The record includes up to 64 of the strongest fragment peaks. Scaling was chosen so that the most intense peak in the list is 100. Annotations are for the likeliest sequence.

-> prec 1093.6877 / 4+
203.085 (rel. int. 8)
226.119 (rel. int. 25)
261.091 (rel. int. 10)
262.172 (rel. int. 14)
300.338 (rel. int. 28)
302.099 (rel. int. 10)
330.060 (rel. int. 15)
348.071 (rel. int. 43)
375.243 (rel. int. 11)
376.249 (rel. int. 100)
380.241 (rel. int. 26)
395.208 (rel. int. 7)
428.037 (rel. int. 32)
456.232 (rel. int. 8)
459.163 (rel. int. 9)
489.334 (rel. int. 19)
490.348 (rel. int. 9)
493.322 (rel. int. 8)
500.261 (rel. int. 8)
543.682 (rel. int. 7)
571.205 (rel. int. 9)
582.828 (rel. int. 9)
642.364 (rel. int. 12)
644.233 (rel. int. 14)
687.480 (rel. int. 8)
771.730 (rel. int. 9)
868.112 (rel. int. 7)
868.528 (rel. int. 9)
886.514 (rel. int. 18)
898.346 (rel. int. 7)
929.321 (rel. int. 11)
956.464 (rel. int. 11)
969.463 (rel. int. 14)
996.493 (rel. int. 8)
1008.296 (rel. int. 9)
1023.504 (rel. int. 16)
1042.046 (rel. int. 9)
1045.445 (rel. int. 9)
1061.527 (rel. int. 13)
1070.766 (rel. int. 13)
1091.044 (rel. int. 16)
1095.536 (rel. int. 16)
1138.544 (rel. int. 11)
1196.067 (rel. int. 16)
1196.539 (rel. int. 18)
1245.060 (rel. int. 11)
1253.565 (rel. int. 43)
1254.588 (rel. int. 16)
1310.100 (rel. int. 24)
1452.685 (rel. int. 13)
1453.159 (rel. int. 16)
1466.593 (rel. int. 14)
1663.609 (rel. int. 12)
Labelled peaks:
395.208	y3+
642.364	y5+
868.528	y7+
1023.504	y17++
1138.544	y19++
1196.067	y20++
1253.565	y21++
1310.100	y22++
1452.685	y25++
261.091	b2+
262.172	y2-H2O+
1245.060	y21-NH3++
459.163	b4-H3PO4+
644.233	b7-H3PO4+
302.099	int(ADD)
Peptide call: MES(+79.97)EGGADDS(+79.97)AEEGDLLDDDDNEDR(+6.02)GDDQLELIK(+4.03)DDEK(+4.03)
Chance of being right: 0.90
Could also be: nothing close
Mods: phosphorylation on S3, phosphorylation on S10, a heavy SILAC label on R25, a SILAC label on K34 and a SILAC label on K38; Formula: C159[13C]6H251[2H]8N45O87P2S; Theoretical neutral mass: 4370.7125 Da; Precursor error: +2.1 ppm; Share of listed intensity explained: 26%; Cleavages seen: 10 of 37; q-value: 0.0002; From protein: Heterogeneous nuclear ribonucleoproteins C1/C2 (HNRNPC, P07910); Organism: Homo sapiens

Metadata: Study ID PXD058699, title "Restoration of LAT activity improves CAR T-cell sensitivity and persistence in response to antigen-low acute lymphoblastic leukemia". Sample from Homo sapiens. Sample details: strain: Jurkat (CD22BBz CAR clone) co-incubated with NALM6; material: cells; time: 15 min co-incubation; extract: phosphopeptides (TiO2 and Fe-NTA enrichment); fraction: high pH fraction 6. The digesting enzyme was trypsin. Mass spectrometer: Q Exactive HF-X. Fragmentation method: HCD.